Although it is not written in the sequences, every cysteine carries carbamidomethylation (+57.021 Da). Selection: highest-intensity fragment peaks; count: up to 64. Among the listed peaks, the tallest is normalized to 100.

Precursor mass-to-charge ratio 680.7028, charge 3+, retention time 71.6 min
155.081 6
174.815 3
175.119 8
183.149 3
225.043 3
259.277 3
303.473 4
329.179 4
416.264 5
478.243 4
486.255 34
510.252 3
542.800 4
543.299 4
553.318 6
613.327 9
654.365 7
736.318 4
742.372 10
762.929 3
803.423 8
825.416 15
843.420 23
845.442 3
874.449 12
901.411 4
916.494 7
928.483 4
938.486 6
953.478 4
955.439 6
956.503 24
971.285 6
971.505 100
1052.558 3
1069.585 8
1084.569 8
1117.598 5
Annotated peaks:
ion	m/z
y1	175.119
y3	416.264
y4	553.318
y5	654.365
y7	874.449
y8	971.505
y8++	486.255
y9++	542.800
b3	329.179
b6	613.327
b7	742.372
b8	843.420
b9	956.503
b10	1069.585
b8-H2O	825.416
b9-H2O	938.486
b10-NH3	1052.558
int(PG)	155.081
y9++ 13C	543.299
Sequences that fit:
1. KAEANVETILPGYTHLQR (99%)
Mods: none
Elemental formula: C90H146N26O28
Monoisotopic mass: 2039.0800 Da
Precursor mass error: +3.2 ppm
Residues whose order the peaks leave open: K1-E3, A4-V6, G12-Y13, L16-Q17

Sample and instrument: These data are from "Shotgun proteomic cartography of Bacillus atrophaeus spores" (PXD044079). The sample under study is from Bacillus atrophaeus ATCC 9372. The sample: strain: ATCC 9372; material: spores; extract: SDS-PAGE single band, trypsin digest. Protease for the digest: trypsin. Mass spectrometer used: Q Exactive HF.